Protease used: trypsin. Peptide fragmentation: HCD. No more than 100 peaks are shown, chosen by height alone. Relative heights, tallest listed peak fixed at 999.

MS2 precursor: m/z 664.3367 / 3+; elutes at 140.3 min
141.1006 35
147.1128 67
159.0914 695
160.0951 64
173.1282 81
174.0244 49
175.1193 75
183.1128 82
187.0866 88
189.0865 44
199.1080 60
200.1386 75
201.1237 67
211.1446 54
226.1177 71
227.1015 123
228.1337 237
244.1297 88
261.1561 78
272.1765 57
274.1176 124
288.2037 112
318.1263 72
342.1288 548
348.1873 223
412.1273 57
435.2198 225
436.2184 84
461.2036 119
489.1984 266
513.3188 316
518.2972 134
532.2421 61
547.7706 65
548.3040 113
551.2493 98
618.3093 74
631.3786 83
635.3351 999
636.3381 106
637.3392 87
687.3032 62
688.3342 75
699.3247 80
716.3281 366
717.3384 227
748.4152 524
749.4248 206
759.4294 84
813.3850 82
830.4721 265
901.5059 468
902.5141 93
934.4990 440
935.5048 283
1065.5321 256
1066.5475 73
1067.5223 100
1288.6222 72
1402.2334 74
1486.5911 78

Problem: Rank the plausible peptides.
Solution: INPEDFPIMWLSLSSNK
Match confidence: very strong, 99%

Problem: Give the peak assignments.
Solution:
y1	147.1128
W immonium	159.0914
W immonium isotope	160.0951
LS-CO internal	173.1282
LS-H2O internal	183.1128
PE-CO internal	199.1080
a2	200.1386
LS internal	201.1237
PI internal	211.1446
PE internal	227.1015
b2	228.1337
y2-NH3	244.1297
y2	261.1561
MW internal	318.1263
PED internal	342.1288
y3	348.1873
y4	435.2198
PEDF internal	489.1984
y5	548.3040
b5-H2O	551.2493
y6-NH3	618.3093
y6	635.3351
y6 isotope	636.3381
y6 2nd isotope	637.3392
a6	688.3342
b6	716.3281
y7	748.4152
y7 isotope	749.4248
b7	813.3850
y8	934.4990
y8 isotope	935.5048
y9	1065.5321

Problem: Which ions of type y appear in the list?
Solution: y1, y2, y3, y4, y5, y6, y7, y8 and y9.

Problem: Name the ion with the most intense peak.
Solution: The ion y6 gives the peak at m/z 635.3351; it corresponds to the last 6 residues (SLSSNK), charge 1+.

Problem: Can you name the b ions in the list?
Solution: b2, b6 and b7.